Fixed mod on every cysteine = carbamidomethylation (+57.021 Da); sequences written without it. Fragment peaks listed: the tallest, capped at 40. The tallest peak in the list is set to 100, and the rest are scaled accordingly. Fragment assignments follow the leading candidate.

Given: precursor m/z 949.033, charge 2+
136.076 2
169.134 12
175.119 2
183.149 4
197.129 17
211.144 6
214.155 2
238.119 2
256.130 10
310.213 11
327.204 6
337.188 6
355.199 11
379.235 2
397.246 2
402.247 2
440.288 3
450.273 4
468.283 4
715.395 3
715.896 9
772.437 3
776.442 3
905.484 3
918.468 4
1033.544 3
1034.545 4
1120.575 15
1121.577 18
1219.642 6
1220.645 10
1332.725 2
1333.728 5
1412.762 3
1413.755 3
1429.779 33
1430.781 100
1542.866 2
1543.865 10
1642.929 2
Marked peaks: {"1429.779": "y12", "1121.577": "y9 13C", "1120.575": "y9", "355.199": "b4", "310.213": "PVL internal", "256.130": "b3", "1219.642": "y10", "327.204": "a4", "337.188": "b4-H2O", "450.273": "b5-H2O", "468.283": "b5", "776.442": "y6", "1413.755": "y12-NH3 13C", "440.288": "a5", "905.484": "y7", "1412.762": "y12-NH3", "715.395": "y12²⁺", "1033.544": "y8", "175.119": "y1", "1542.866": "y13", "1332.725": "y11", "397.246": "PLVS internal", "238.119": "b3-H2O", "402.247": "y3"}
Shortlist: {"SAPVLPLVSQENFLNLR": "high"}
Monoisotopic mass: 1896.0469 Da; Matched intensity: 45%; Protein match: Thioredoxin domain-containing protein (TGME49_258826, S8F409); Position in protein: 585-601; Organism: Toxoplasma gondii; Residues the ladder does not order: S1-P3, N12-L14, N15-L16

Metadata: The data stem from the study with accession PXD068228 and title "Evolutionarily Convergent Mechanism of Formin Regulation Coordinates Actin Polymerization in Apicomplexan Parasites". Sample origin: Toxoplasma gondii ME49. The sample: strain: ME49; extract: in-gel tryptic digest. The enzyme used for digestion was trypsin. Measured on Orbitrap Eclipse.